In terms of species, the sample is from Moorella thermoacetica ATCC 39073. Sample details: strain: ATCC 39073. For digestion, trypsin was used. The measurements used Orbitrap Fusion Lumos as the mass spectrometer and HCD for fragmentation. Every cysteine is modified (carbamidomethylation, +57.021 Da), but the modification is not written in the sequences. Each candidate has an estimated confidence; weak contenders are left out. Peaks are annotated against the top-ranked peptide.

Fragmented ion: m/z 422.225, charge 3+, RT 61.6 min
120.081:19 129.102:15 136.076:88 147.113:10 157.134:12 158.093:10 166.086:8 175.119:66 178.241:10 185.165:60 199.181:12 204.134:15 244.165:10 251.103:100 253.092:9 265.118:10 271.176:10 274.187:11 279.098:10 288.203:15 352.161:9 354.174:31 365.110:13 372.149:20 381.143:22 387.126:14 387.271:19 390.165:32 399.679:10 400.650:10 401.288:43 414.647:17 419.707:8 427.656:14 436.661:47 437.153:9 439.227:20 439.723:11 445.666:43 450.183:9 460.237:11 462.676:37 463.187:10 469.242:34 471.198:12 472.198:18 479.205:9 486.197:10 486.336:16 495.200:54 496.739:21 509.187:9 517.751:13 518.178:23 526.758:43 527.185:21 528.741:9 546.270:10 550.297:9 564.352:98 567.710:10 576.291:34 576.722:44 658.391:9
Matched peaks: y1 +R at 175.119; y2 +V at 274.187; y3 +I at 387.271; y4 +V at 486.336; y7(2+) +AQD(+37.95) at 419.707; y8(2+) +V at 469.242; y9(2+) +D at 526.758; y10(2+) +V at 576.291; y1-NH3 at 158.093; y8-H2O(2+) at 460.237; y9-H2O(2+) at 517.751; a2 at 185.165
Call: LVDVAQDVIVR plus a calcium ion in place of two protons (+37.947 Da), site not determined, probability 0.90